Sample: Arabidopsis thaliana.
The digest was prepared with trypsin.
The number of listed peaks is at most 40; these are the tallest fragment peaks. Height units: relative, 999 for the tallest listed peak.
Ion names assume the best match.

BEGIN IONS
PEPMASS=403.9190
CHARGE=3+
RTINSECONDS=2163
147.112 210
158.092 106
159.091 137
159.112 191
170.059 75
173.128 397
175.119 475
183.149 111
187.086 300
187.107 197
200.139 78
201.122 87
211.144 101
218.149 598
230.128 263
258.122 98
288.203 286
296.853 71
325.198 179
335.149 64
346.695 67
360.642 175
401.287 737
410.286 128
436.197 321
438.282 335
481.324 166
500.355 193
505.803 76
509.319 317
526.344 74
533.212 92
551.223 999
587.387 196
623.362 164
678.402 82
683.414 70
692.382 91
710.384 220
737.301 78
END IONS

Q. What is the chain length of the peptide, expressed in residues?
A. It has 11 residues.

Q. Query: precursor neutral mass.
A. A neutral mass of 1208.735 Da follows from (m/z − 1.00728) × 3.

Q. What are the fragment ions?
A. 158.092 y1-NH3; 175.119 y1; 288.203 y2; 325.198 b3; 346.695 b7-H2O^2+; 401.287 y3; 410.286 a4; 438.282 b4; 481.324 a5; 500.355 y4; 509.319 b5; 587.387 y5; 623.362 b6; 683.414 y6-H2O; 692.382 b7-H2O

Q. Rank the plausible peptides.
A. RPALANSVLLR
Assignment confidence: 99%

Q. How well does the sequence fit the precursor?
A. The mass error is -0.1 ppm, as the calculated m/z is 403.9191.

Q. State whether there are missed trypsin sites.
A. Count: 0.

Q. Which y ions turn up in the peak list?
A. y1, y2, y3, y4 and y5.

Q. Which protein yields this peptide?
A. Uncharacterized protein (At5g28740, A0A178ULT4), residues 369 to 379 (shared; other genes: 3).